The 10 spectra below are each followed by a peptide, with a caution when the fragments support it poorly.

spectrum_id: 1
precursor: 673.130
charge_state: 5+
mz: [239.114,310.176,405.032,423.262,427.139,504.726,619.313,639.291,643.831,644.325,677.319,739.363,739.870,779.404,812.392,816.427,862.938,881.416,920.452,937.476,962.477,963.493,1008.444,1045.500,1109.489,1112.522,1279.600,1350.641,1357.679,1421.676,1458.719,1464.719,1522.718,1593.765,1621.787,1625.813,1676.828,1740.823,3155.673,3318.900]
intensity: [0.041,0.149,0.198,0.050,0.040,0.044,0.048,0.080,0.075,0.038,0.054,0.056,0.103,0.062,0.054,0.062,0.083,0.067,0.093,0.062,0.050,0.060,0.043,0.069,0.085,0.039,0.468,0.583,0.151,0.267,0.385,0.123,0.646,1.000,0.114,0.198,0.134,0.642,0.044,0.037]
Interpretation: DPNEKRDHM[+15.9949]VLLEFVTAAGITHGM[+15.9949]DELYK (prob. 90%)
Formula: C146H229N39O48S2 | Theoretical neutral mass: 3360.6119 Da | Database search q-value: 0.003 | Protein: Green fluorescent protein (GFP, P42212) | Position in protein: 210-238
Peak assignments: int TH at 239.114; y2 at 310.176; y3 at 423.262; y8²⁺ at 504.726; b15²⁺ at 920.452; b16-NH3²⁺ at 962.477; y8 at 1008.444; y9-CH4SO at 1045.500; y9 at 1109.489; y11 at 1279.600; y12 at 1350.641; y13-CH4SO at 1357.679; y13 at 1421.676; y14-CH4SO at 1458.719; b12 at 1464.719; y14 at 1522.718; b13 at 1593.765; y15 at 1621.787; b14-CH4SO at 1676.828; b14 at 1740.823

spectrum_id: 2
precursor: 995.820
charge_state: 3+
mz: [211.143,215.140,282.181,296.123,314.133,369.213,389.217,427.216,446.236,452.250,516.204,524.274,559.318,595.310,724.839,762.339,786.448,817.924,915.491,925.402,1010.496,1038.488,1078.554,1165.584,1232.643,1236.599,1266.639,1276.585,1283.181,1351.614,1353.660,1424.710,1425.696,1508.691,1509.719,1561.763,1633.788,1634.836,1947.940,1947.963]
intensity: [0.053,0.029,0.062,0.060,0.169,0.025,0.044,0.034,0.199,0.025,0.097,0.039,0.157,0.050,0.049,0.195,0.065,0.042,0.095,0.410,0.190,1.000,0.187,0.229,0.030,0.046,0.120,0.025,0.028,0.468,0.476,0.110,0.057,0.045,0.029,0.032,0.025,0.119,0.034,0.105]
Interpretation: REDDFVYLPTDPLASTSYENILGGNAK (prob. 99%)
Formula: C132H201N33O46 | Theoretical neutral mass: 2984.4403 Da | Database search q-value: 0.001 | Protein: TonB-dependent Receptor Plug Domain (SAMN05444388_10978, A0A1M5S0F2) | Position in protein: 607-633
Peak assignments: int LP at 211.143; int PLA at 282.181; int PTD-H2O at 296.123; int PTD at 314.133; int PLAS at 369.213; y4 at 389.217; int LPTD at 427.216; y5 at 446.236; b4 at 516.204; int PTDPL at 524.274; y6 at 559.318; int PTDPLA at 595.310; b12²⁺ at 724.839; b6 at 762.339; y8 at 786.448; y16²⁺ at 817.924; y9 at 915.491; b7 at 925.402; a8 at 1010.496; b8 at 1038.488; y10 at 1078.554; y11 at 1165.584; b10 at 1236.599; y12 at 1266.639; b11 at 1351.614; y13 at 1353.660; y14 at 1424.710; b13 at 1561.763; y16 at 1634.836; y19 at 1947.963

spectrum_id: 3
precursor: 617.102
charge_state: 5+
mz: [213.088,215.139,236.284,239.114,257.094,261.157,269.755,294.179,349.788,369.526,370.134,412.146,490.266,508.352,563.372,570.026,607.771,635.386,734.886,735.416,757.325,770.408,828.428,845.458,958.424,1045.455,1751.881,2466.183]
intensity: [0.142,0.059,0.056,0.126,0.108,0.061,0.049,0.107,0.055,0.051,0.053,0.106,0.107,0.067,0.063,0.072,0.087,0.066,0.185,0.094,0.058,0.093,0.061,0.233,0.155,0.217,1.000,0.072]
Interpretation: WSVSGDREDAAGVPDAPSHFQHTAGLVFK (prob. 60%)
Peak assignments: int PD at 213.088; int HT at 239.114; y2 at 294.179; y13³⁺ at 490.266; y13²⁺ at 734.886; y14²⁺ at 770.408; y16 at 1751.881

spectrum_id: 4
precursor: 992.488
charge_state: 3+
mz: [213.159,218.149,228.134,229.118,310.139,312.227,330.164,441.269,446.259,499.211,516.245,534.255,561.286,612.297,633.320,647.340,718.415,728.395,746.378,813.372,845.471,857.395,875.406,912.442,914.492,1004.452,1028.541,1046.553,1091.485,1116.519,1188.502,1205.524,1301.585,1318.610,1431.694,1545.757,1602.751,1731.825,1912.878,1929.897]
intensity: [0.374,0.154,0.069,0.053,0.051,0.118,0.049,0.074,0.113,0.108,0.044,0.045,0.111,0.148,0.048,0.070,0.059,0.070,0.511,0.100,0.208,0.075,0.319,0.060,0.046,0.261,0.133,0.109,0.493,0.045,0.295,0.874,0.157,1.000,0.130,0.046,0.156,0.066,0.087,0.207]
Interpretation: VLVETGFVSNPTEGNILNSEEGQDDIAK (prob. 99%)
Formula: C127H203N33O49 | Theoretical neutral mass: 2974.4407 Da | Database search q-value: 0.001 | Protein: N-acetylmuramoyl-L-alanine amidase (SAMN05444388_10255, A0A1M6XRN2) | Position in protein: 215-242
Peak assignments: b2 at 213.159; y2 at 218.149; int NI at 228.134; int VE at 229.118; b3 at 312.227; int VET at 330.164; b4 at 441.269; y4 at 446.259; int PTEGN at 499.211; y5 at 561.286; int PTEGNI at 612.297; b7-H2O at 728.395; b8 at 845.471; y8-H2O at 857.395; y8 at 875.406; b9-H2O at 914.492; y9 at 1004.452; b10-H2O at 1028.541; b10 at 1046.553; y10 at 1091.485; y11-NH3 at 1188.502; y11 at 1205.524; y12-NH3 at 1301.585; y12 at 1318.610; y13 at 1431.694; y15 at 1602.751; y18-NH3 at 1912.878; y18 at 1929.897

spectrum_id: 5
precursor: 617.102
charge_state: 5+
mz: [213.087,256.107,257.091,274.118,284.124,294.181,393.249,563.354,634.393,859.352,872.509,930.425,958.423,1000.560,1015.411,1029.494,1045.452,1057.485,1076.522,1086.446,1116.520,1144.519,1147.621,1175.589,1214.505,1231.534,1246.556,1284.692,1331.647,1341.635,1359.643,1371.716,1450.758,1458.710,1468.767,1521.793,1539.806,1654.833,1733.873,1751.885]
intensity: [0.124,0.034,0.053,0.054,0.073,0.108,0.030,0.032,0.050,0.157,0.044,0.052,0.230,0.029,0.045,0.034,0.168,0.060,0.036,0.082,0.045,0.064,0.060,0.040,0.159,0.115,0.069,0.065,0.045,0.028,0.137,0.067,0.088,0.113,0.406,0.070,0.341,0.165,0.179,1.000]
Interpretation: WSVSGDREDAAGVPDAPSHFQHTAGLVFK (prob. 99%)
Formula: C137H201N39O43 | Theoretical neutral mass: 3080.4740 Da | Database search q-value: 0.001 | Protein: Cell envelope biogenesis protein OmpA (BKM63_04650, A0A1J7CPQ2) | Position in protein: 187-215
Peak assignments: int PD at 213.087; b2-H2O at 256.107; b2 at 274.118; int PDA at 284.124; y2 at 294.181; y3 at 393.249; y5 at 563.354; y6 at 634.393; y9 at 1000.560; b9-NH3 at 1015.411; b10-NH3 at 1086.446; y10 at 1147.621; b12-NH3 at 1214.505; b12 at 1231.534; y11 at 1284.692; y12 at 1371.716; y13-H2O at 1450.758; y13 at 1468.767; y14-H2O at 1521.793; y14 at 1539.806; y15 at 1654.833; y16-H2O at 1733.873; y16 at 1751.885

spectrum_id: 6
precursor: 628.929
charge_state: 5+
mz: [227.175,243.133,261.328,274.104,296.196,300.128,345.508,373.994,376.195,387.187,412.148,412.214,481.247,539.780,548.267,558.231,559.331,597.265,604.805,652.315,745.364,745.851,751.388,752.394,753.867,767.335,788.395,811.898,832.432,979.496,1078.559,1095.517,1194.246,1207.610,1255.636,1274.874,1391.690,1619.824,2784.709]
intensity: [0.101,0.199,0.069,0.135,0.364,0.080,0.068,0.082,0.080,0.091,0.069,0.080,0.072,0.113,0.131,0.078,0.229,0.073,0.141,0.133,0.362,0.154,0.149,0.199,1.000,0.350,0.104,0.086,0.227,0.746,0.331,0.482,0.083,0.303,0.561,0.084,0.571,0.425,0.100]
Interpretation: LTVPGNHFVVASGELINGQEVFSADHFKK (prob. 90%)
Formula: C143H218N38O42 | Theoretical neutral mass: 3139.6091 Da | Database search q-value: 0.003 | Protein: Peptidase M1 membrane alanine aminopeptidase domain-containing protein (SAMN05444388_104142, A0A1M5MDU4) | Position in protein: 255-283
Peak assignments: int LI at 227.175; int EL at 243.133; int SGE at 274.104; b3-H2O at 296.196; int NGQ at 300.128; int SGEL at 387.187; y8-H2O²⁺ at 481.247; y9²⁺ at 539.780; y4 at 559.331; int PGNHFV at 652.315; y13-NH3²⁺ at 745.364; b15-H2O²⁺ at 752.394; y13²⁺ at 753.867; y7 at 832.432; y8 at 979.496; y9 at 1078.559; y10 at 1207.610; b14-NH3 at 1391.690; y14 at 1619.824

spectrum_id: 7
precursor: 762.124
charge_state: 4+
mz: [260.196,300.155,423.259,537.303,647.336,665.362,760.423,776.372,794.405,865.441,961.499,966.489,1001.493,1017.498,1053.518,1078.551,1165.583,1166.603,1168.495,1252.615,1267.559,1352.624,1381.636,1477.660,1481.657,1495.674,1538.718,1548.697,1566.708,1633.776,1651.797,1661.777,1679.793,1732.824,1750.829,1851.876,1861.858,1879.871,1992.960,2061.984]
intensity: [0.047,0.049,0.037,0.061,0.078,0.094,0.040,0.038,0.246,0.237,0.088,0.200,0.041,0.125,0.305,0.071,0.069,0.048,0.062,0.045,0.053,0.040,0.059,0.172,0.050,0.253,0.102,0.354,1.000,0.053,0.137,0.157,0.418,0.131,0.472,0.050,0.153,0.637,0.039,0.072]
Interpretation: EGLVLTNHHC[+57.0215]GYNAIAELSTAEQNYLK (prob. 99%)
Formula: C132H205N37O44S | Theoretical neutral mass: 3044.4662 Da | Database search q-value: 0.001
Peak assignments: y2 at 260.196; b3 at 300.155; y3 at 423.259; y4 at 537.303; y5 at 665.362; y6 at 794.405; y7 at 865.441; y8 at 966.489; y9 at 1053.518; y10 at 1166.603; b12 at 1381.636; b13-H2O at 1477.660; b13 at 1495.674; a14 at 1538.718; b14-H2O at 1548.697; b14 at 1566.708; a15 at 1651.797; b15-H2O at 1661.777; b15 at 1679.793; b16-H2O at 1732.824; b16 at 1750.829; a17 at 1851.876; b17-H2O at 1861.858; b17 at 1879.871; b18 at 1992.960; b19-H2O at 2061.984

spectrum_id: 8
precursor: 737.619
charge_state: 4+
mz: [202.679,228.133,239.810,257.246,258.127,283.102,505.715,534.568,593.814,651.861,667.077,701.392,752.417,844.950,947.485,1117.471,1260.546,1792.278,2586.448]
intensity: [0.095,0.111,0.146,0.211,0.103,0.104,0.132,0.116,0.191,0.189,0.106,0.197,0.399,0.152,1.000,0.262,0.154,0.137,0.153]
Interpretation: LYHSDIC[+57.0215]NNAAWTVVQKPQNSNFIK (prob. 60%)
Peak assignments: int VQ at 228.133; y10-NH3²⁺ at 593.814; y11²⁺ at 651.861; y12²⁺ at 701.392; y14²⁺ at 844.950; y8 at 947.485; b9 at 1117.471

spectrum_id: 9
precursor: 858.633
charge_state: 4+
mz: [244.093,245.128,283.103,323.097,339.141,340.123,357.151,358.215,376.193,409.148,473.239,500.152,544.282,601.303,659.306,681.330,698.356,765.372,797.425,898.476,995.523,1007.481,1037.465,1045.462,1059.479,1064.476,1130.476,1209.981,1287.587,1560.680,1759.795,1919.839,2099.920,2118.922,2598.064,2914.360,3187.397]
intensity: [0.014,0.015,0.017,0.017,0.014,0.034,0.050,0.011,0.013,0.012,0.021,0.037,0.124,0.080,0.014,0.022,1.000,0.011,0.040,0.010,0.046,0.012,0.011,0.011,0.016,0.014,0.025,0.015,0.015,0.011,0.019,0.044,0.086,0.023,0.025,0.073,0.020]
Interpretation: ENGGC[+57.0215]PFLDADKDGVLDKDDDC[+57.0215]PTVPGPASNR (prob. 90%)
Formula: C141H219N41O55S2 | Theoretical neutral mass: 3430.5042 Da | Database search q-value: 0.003 | Protein: Thrombospondin type 3 repeat-containing protein (SAMN05444388_109118, A0A1M5S404) | Position in protein: 322-353
Peak assignments: b2 at 244.093; int PF at 245.128; b3-H2O at 283.103; b4-H2O at 340.123; int PFL at 358.215; y3 at 376.193; int PFLD at 473.239; b5-H2O at 500.152; y5 at 544.282; y6 at 601.303; int PFLDAD at 659.306; y7-NH3 at 681.330; y7 at 698.356; y8 at 797.425; y9 at 898.476; y10 at 995.523; y20²⁺ at 1064.476; b21-NH3²⁺ at 1130.476; b22-H2O²⁺ at 1209.981; y27 at 2914.360

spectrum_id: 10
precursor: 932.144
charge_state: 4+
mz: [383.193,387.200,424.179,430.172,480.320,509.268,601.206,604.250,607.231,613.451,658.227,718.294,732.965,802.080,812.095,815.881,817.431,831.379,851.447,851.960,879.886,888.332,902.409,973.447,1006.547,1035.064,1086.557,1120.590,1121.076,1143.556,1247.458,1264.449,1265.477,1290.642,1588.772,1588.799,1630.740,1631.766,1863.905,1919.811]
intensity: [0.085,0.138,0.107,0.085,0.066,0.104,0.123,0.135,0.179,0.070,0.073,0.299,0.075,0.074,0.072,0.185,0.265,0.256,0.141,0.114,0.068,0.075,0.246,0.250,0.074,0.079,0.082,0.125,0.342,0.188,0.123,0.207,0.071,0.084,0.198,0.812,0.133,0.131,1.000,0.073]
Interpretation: QFNGC[+57.0215]PDTDGDGIVDASDAC[+57.0215]PNEFGLAALNGC[+57.0215]PDR (prob. 90%)
Formula: C152H229N45O59S3 | Theoretical neutral mass: 3724.5464 Da | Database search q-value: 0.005 | Protein: Thrombospondin type 3 repeat-containing protein (SAMN05444388_109118, A0A1M5S404) | Position in protein: 241-275
Peak assignments: y3 at 387.200; b4-NH3 at 430.172; int PDTDGD at 601.206; y5 at 604.250; b5 at 607.231; y6 at 718.294; y15²⁺ at 815.881; y7 at 831.379; y8 at 902.409; y9 at 973.447; y10 at 1086.557; y11 at 1143.556; b12 at 1264.449; y12 at 1290.642; y15 at 1630.740

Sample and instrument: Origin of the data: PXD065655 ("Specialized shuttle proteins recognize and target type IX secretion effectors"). The origin of the sample is Flavobacterium johnsoniae. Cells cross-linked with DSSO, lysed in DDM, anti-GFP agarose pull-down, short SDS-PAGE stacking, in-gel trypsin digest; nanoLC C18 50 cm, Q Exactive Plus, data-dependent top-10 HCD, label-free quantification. Cleaved with trypsin. Measured on Q Exactive Plus. These are deconvoluted peaks, so an ion of higher charge, the precursor included, can appear at its 1+ m/z.